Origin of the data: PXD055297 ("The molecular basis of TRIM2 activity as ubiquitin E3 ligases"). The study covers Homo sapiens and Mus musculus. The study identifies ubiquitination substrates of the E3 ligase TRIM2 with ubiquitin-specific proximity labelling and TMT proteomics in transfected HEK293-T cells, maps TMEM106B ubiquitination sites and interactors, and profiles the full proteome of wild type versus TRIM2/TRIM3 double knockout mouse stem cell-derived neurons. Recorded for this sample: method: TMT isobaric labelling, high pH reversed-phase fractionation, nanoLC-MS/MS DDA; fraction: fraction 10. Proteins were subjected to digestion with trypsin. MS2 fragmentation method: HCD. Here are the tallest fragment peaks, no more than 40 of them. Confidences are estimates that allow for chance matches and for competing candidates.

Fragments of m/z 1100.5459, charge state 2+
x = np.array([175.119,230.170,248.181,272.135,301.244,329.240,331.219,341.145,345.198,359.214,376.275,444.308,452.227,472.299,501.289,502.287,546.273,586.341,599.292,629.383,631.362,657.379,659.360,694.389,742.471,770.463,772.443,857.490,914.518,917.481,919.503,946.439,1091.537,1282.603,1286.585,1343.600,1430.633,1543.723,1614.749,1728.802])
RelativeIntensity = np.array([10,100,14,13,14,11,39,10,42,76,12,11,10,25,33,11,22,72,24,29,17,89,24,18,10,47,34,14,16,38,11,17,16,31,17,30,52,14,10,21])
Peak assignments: {"175.119": "y1", "230.170": "tag ion", "272.135": "y2-NH3", "331.219": "a1", "341.145": "internal-PNE", "359.214": "b1", "444.308": "a2", "452.227": "y3", "472.299": "b2", "586.341": "b3", "599.292": "y4", "629.383": "a4", "657.379": "b4", "742.471": "a5", "770.463": "b5", "857.490": "b6", "914.518": "b7", "946.439": "y7", "1091.537": "parent-H2O++", "1286.585": "y10", "1343.600": "y11", "1430.633": "y12", "1543.723": "y13", "1614.749": "y14", "1728.802": "y15"}
Peptide: (tmt)-ELNAISGPNEFAEFYNR [99%]
Modified residues: a TMT 6/10/11-plex tag on the N-terminus; Precursor error: -1.2 ppm; Bonds covered: 11 of 16; Neutral mass: 2199.077 Da; Termini: one end was not made by the enzyme; Order not shown by the fragments: P8-E10, F11-E13, Y15-N16